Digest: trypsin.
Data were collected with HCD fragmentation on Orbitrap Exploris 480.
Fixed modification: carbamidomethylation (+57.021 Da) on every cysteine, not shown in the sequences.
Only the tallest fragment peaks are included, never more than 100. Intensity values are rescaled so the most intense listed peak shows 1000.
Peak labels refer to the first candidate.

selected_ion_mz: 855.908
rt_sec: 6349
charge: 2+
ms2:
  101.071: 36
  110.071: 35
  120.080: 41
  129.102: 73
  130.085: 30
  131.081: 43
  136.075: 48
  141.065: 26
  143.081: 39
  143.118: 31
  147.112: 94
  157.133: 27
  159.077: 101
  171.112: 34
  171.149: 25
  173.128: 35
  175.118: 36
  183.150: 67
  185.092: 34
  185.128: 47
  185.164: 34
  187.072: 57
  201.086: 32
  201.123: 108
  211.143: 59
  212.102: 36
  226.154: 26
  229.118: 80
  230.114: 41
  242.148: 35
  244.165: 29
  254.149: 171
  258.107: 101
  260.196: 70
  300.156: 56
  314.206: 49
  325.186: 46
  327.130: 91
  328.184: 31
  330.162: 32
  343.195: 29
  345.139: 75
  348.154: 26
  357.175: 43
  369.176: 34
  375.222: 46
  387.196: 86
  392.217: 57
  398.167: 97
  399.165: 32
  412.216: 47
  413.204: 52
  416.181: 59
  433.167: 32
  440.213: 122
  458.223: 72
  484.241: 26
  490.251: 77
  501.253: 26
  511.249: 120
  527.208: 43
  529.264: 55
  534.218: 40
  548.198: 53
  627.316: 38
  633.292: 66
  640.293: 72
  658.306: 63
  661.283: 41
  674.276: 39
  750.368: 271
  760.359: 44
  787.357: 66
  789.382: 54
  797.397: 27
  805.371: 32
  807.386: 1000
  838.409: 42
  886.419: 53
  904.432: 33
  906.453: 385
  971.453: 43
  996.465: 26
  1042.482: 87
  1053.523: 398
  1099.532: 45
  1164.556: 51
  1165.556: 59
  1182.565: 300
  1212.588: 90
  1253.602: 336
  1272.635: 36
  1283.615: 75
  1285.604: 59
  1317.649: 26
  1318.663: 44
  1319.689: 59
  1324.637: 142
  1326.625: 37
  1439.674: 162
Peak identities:
* 120.080 = imm. F
* 129.102 = y1-H2O
* 130.085 = y1-NH3
* 131.081 = a2
* 136.075 = imm. Y
* 141.065 = b2-H2O
* 143.081 = internal AA
* 147.112 = y1
* 159.077 = b2
* 187.072 = internal DA
* 201.086 = internal AE
* 201.123 = internal ID-CO
* 229.118 = internal ID
* 244.165 = a3
* 254.149 = b3-H2O
* 258.107 = internal DAA
* 260.196 = y2
* 300.156 = internal IDA
* 348.154 = internal AEF
* 369.176 = b4-H2O
* 375.222 = y3
* 433.167 = internal GPYD
* 440.213 = b5-H2O
* 458.223 = b5
* 490.251 = y4
* 511.249 = b6-H2O
* 529.264 = b6
* 640.293 = b7-H2O
* 658.306 = b7
* 750.368 = y6
* 787.357 = b8-H2O
* 789.382 = y7-H2O
* 805.371 = b8
* 807.386 = y7
* 886.419 = b9-H2O
* 904.432 = b9
* 906.453 = y8
* 1053.523 = y9
* 1164.556 = y10-H2O
* 1165.556 = y10-H2O isotope
* 1182.565 = y10
* 1253.602 = y11
* 1324.637 = y12
* 1439.674 = y13
Peptide: GTIDAAEFVGPYDDLK
Estimated probability: 90%
Theoretical neutral mass: 1709.8148 Da
Likely co-fragmented peptide: LGADAAGLAYDAFEQAK/2 at m/z 855.92, with b2 171.112, b3 242.148, b4 357.175, y9 1042.482, y11 1212.588